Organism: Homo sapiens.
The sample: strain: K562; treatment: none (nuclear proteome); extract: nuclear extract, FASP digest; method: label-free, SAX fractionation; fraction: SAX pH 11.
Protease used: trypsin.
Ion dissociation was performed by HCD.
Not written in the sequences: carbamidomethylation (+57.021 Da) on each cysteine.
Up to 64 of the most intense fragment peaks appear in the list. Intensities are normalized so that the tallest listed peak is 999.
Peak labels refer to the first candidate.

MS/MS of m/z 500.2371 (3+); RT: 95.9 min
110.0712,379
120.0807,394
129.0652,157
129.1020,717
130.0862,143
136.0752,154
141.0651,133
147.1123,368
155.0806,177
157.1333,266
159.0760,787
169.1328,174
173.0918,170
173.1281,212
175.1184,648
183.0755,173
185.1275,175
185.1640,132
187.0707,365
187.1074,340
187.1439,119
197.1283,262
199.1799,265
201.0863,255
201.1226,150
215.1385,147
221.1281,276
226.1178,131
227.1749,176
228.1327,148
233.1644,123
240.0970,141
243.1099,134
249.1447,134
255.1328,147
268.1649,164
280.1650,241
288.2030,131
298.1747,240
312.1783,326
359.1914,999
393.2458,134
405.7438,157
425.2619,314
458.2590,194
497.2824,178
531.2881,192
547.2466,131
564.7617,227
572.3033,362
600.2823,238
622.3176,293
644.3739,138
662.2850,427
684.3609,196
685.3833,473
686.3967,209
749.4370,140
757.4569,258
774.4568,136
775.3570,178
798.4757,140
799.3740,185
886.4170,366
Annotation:
ion	m/z
imm. H	110.0712
a2	159.0760
y1	175.1184
b2	187.0707
y2	312.1783
y3	425.2619
y9²⁺	564.7617
y10²⁺	600.2823
y5	684.3609
y7	886.4170
Interpretation: N(+0.98)ALANQSDCVLHR
Estimated probability: 90%
PTMs: deamidation on N1
Molecular formula: C60H99N21O22S
Precursor error: -6.6 ppm
Explained intensity: 24%
Cleavages seen: 8 of 12
Taxon: Homo sapiens